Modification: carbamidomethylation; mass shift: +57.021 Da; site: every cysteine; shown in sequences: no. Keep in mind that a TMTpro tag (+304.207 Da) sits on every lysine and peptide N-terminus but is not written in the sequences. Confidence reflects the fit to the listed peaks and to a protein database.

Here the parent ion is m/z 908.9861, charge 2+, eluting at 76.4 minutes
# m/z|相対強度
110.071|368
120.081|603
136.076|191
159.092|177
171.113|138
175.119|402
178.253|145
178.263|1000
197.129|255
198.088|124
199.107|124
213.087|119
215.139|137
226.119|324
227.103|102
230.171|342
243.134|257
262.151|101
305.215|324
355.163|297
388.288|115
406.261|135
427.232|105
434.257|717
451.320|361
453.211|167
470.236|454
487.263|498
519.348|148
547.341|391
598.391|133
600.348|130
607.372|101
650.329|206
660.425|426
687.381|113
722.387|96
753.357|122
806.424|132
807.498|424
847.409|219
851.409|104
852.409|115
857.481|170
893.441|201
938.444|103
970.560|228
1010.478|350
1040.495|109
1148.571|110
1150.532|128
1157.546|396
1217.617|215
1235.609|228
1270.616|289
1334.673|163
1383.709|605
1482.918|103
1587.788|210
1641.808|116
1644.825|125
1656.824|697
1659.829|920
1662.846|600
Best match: ELLFYCSLPQSR (confidence 0.99)
Modifications: only the fixed ones; Calculated mass: 1815.9514 Da; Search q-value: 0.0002; From protein: Alpha-1-syntrophin (Snta1, Q61234); Protein positions: 314-325
Fragment matches:
120.081,immonium F
136.076,immonium Y
175.119,y1
226.119,internal-PQ
262.151,y2
305.215,whole tag
406.261,a1
434.257,b1
470.236,y4-NH3
487.263,y4
519.348,a2
547.341,b2
600.348,y5
660.425,b3
687.381,y6
807.498,b4
847.409,y7
970.560,b5
1010.478,y8
1157.546,y9
1217.617,b7
1270.616,y10
1383.709,y11

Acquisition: Sample source (organism): Mus musculus. Sample conditions: material: heart. The protease used was trypsin. The measurements used Orbitrap Fusion Lumos as the mass spectrometer and HCD for fragmentation.